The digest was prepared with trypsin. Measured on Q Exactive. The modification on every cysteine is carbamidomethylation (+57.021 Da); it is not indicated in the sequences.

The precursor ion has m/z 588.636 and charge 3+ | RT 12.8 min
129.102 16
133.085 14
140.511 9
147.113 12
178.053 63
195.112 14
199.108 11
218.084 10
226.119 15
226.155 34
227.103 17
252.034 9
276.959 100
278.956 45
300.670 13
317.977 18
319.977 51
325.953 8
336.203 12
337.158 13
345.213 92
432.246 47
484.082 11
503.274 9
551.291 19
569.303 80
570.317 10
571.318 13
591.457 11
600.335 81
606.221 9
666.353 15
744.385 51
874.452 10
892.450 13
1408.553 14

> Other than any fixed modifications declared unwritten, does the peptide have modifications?
No, nothing to report.

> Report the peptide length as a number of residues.
A total of 17 residues.

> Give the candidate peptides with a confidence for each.
#1 KPQQSPPEQGSPASPTK, confident, 99%

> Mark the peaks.
129.102 y1-H2O+, 147.113 y1+, 195.112 int PP, 199.108 int PT, 226.119 int PQ, 226.155 b2+, 227.103 int PE, 300.670 y6++, 336.203 b3-H2O+, 345.213 y3+, 432.246 y4+, 551.291 b5-H2O+, 569.303 b5+, 600.335 y6+, 666.353 b6+, 744.385 y8+, 892.450 b8+